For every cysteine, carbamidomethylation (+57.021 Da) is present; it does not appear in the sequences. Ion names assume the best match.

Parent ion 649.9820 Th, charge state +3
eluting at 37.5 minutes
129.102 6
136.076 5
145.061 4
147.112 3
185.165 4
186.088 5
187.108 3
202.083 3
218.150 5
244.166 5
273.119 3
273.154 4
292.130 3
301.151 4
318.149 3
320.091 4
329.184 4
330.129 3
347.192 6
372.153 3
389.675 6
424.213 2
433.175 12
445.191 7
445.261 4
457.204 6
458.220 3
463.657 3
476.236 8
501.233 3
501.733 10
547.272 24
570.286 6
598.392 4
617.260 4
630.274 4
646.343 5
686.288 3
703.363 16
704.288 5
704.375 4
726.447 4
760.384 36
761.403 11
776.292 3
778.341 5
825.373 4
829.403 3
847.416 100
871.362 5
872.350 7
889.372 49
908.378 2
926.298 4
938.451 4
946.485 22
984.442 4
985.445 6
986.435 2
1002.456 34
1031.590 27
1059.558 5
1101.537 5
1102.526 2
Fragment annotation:
mz,ion
847.416,y9
889.372,b9
760.384,y8
1002.456,b10
547.272,y5
946.485,y10
703.363,y7
433.175,b4
476.236,y4
872.350,b9-NH3
457.204,int. PSSGQ
347.192,y3
129.102,y1-H2O
570.286,int. PSSGQL
218.150,y2
186.088,int. GQ
646.343,y6
704.288,b7
871.362,b9-H2O
984.442,b10-H2O
617.260,b6
301.151,int. VSGG
329.184,y3-H2O
825.373,b9-CH4SO
320.091,int. GM(+15.99)D
145.061,int. SG
187.108,int. VS
318.149,b3
330.129,int. AEE
273.119,int. SGQ
829.403,y9-H2O
686.288,b7-H2O
458.220,y4-H2O
202.083,int. SGG
147.112,y1
424.213,y9²⁺
What it could be:
  IGM(+15.99)DPSSGQLVSGGVAEEAK (0.99)
PTMs: oxidation on M3; Precursor mass error: -0.7 ppm; Backbone bonds with an ion: 15 of 19; From protein: 2-iminobutanoate/2-iminopropanoate deaminase (RIDA, P52758); Protein positions: 37-56; Protein's organism: Homo sapiens; Observed mass: 1946.924 Da

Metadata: Species of origin: Homo sapiens. The fragmentation method was HCD.